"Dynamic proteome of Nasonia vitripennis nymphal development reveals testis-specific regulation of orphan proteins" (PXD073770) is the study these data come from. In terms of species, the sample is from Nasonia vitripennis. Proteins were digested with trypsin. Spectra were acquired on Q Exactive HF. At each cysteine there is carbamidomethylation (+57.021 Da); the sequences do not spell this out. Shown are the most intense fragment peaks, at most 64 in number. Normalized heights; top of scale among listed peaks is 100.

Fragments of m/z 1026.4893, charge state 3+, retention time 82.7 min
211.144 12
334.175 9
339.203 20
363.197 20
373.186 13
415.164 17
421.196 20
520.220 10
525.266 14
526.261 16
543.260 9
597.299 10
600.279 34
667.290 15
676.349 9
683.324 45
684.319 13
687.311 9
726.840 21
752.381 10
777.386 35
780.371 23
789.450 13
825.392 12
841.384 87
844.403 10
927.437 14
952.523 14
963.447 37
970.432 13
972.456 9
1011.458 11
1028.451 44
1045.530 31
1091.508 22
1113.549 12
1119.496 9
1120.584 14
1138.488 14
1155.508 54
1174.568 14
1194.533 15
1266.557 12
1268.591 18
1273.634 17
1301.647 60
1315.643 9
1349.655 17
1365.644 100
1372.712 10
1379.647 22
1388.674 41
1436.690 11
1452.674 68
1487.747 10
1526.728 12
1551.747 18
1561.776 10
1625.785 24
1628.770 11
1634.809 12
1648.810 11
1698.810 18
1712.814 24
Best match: GKPEGMPFQM[Oxidation]FIFVSPIQGEPM[Oxidation]AYTSR
Reliability: firm
Could also be: nothing close
Formula: C139H209N33O40S3
Mass error: -1.2 ppm
Intensity explained: 77%
Bond coverage: 16 of 26
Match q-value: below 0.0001
Observed mass: 3076.446 Da
Order not fixed by the main ion series: G1-M6, P7-F8, Q18-G19, P21-M22, T25-R27
Explained peaks: 363.20 -> y3 +TSR, 526.26 -> y4 +Y, 597.30 -> y5 +A, 841.38 -> y7 +PM[Oxidation], 421.20 -> y7++, 970.43 -> y8 +E, 1155.51 -> y10 +QG, 1268.59 -> y11 +I, 1365.64 -> y12 +P, 683.32 -> y12++, 1452.67 -> y13 +S, 726.84 -> y13++, 1551.75 -> y14 +V, 1698.81 -> y15 +F, 600.28 -> b6, 844.40 -> b8 +PF, 972.46 -> b9 +Q, 1119.50 -> b10 +M[Oxidation], 1266.56 -> b11 +F, 1379.65 -> b12 +I, 1526.73 -> b13 +F, 1625.79 -> b14 +V, 1712.81 -> b15 +S, 777.39 -> y7-CH4SO, 963.45 -> y9-CH4SO, 1091.51 -> y10-CH4SO, 1138.49 -> y10-NH3, 1301.65 -> y12-CH4SO, 1388.67 -> y13-CH4SO, 1487.75 -> y14-CH4SO, 1634.81 -> y15-CH4SO, 1315.64 -> b12-CH4SO, 1561.78 -> b14-CH4SO, 1648.81 -> b15-CH4SO, 211.14 -> int PI, 334.18 -> int FVS, 339.20 -> int PIQ, 373.19 -> int PFQ, 415.16 -> int PEGM, 520.22 -> int PFQM[Oxidation], 525.27 -> int PIQGE, 667.29 -> int PFQM[Oxidation]F, 780.37 -> int PFQM[Oxidation]FI